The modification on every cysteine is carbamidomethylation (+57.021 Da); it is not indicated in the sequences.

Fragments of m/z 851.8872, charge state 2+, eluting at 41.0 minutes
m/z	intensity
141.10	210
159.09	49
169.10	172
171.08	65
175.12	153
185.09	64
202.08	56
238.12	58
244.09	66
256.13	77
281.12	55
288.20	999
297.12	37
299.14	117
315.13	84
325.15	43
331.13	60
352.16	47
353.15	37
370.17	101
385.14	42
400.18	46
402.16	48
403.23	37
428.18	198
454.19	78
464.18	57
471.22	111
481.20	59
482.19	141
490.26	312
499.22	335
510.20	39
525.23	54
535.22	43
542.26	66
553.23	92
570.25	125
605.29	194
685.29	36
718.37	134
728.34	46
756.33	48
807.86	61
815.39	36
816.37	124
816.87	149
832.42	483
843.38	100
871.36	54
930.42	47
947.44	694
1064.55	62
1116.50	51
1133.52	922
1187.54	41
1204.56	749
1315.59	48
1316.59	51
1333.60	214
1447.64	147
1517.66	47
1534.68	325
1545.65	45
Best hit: APSNEAWDNLDSDIR
ID confidence: near certain, 99%
Molecular formula: C71H107N21O28; Theoretical neutral mass: 1701.7594 Da; Mass error: +0.2 ppm; Explained intensity: 94%; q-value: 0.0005; From protein: Periostin (POSTN, Q15063); Observed mass: 1701.760 Da; Peptide ends: one end was not made by the enzyme; Residues whose order the peaks leave open: none
Fragment assignments: y_1 = 175.12, y_2 = 288.20, y_3 = 403.23, y_4 = 490.26, y_5 = 605.29, y_6 = 718.37, y_7 = 832.42, y_8 = 947.44, y_9 = 1133.52, y_10 = 1204.56, y_11 = 1333.60, y_12 = 1447.64, y_13 = 1534.68, y_14(2+) = 816.37, b_2 = 169.10, b_3 = 256.13, b_4 = 370.17, b_5 = 499.22, b_6 = 570.25, b_7 = 756.33, b_8 = 871.36, y_7-NH3 = 815.39, y_8-NH3 = 930.42, y_9-NH3 = 1116.50, y_10-NH3 = 1187.54, y_11-H2O = 1315.59, y_13-NH3 = 1517.66, y_14-NH3(2+) = 807.86, b_3-H2O = 238.12, b_4-H2O = 352.16, b_4-NH3 = 353.15, b_5-H2O = 481.20, b_5-NH3 = 482.19, b_6-NH3 = 553.23, a_2 = 141.10, a_5 = 471.22, a_6 = 542.26, a_7 = 728.34, precursor-NH3(2+) = 843.38, internal PS = 185.09, internal SN = 202.08, internal NE = 244.09, internal PSN-H2O = 281.12, internal NEA-H2O = 297.12, internal PSN = 299.14, internal NEA = 315.13, internal SNE = 331.13, internal SNEA = 402.16, internal PSNE = 428.18, internal PSNEAW = 685.29, W immonium = 159.09, y_14(2+) isotope = 816.87, y_11-H2O isotope = 1316.59

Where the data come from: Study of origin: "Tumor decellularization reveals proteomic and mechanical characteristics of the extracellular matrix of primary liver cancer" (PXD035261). The sample under study is from Homo sapiens. Cleaved with trypsin. Instrument and fragmentation method: Orbitrap Fusion Lumos, HCD.